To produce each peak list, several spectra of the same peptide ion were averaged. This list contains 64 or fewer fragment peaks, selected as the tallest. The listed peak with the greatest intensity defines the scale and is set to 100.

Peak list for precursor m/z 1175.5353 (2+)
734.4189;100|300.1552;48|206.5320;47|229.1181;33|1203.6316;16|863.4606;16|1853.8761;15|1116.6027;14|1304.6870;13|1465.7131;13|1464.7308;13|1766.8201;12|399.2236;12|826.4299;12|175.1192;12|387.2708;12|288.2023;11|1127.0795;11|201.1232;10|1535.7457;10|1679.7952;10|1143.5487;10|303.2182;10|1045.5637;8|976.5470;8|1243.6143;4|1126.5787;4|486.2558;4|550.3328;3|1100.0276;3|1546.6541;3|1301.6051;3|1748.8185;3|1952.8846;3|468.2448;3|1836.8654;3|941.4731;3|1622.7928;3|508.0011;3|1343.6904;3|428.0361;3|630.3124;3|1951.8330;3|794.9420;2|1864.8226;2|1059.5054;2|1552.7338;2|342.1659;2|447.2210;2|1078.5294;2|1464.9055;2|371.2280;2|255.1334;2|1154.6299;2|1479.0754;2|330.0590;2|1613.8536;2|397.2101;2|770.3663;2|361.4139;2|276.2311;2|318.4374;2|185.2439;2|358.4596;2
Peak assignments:
- 175.1192: y1
- 288.2023: y2
- 387.2708: y3
- 550.3328: y4
- 734.4189: y6
- 863.4606: y7
- 976.5470: y8
- 1143.5487: y9
- 1301.6051: y11
- 1864.8226: y17
- 1951.8330: y18
- 229.1181: b2
- 300.1552: b3
- 399.2236: b4
- 486.2558: b5
- 630.3124: b7
- 1045.5637: y9-98
- 1116.6027: y10-98
- 1203.6316: y11-98
- 1304.6870: y12-98
- 1535.7457: y14-98
- 1622.7928: y15-98
- 1679.7952: y16-98
- 1766.8201: y17-98
- 1853.8761: y18-98
- 468.2448: b5-18
- 770.3663: b9-18
- 201.1232: a2
- 371.2280: a4
- 447.2210: PSYV internal
First choice: DLAVSSGSAC(cam)TSAS(ph)LEPSYVLR
Estimated confidence: 0.99
Lower-ranked matches: -
Calculated mass: 2349.0560 Da; Share of listed intensity explained: 70%; Order not fixed by the main ion series: D1-L2, S6-G7, S8-T11, S12-A13, P17-S18

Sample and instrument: The sample was prepared from Escherichia coli. The peptide ions were fragmented by HCD.